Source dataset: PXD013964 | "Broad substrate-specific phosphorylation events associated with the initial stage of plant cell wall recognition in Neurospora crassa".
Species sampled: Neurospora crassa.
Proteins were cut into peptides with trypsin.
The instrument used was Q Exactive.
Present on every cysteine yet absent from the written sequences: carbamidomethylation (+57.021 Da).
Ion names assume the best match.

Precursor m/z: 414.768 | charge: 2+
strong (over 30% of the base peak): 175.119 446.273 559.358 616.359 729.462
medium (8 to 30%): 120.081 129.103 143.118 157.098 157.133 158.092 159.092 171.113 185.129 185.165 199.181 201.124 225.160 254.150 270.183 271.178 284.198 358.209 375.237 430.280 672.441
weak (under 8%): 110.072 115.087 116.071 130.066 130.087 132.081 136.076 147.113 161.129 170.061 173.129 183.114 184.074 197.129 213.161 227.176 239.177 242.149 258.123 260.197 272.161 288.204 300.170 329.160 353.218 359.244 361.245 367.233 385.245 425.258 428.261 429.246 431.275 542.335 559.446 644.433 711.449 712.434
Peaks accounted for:
y1 +R: 175.119
y2 +L: 288.204
y3 +S: 375.237
y4 +A: 446.273
y5 +L: 559.358
y6 +L: 672.441
y7 +G: 729.462
b2 +VG: 157.098
b3 +L: 270.183
y1-NH3: 158.092
y2-NH3: 271.178
y3-NH3: 358.209
y4-H2O: 428.261
y4-NH3: 429.246
y5-NH3: 542.335
y7-H2O: 711.449
y7-NH3: 712.434
a2: 129.103
int(GL-CO): 143.118
int(LA-CO): 157.133
int(GL): 171.113
int(SL-CO): 173.129
int(SL-H2O): 183.114
int(LA): 185.129
int(LL-CO): 199.181
int(SL): 201.124
int(LL): 227.176
int(LAS-H2O): 254.150
int(LAS): 272.161
int(GLL): 284.198
int(LLAS): 385.245
Likeliest peptide: VGLLASLR - firm
PTMs: none
Chemical formula: C37H69N11O10
Intensity explained: 72%
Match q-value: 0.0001
From protein: Phosphoacetylglucosamine mutase (NCU07458, Q7SD48)
Residues: 47-54
Species: Neurospora crassa
Observed mass: 827.521 Da
Residues the ladder does not order: none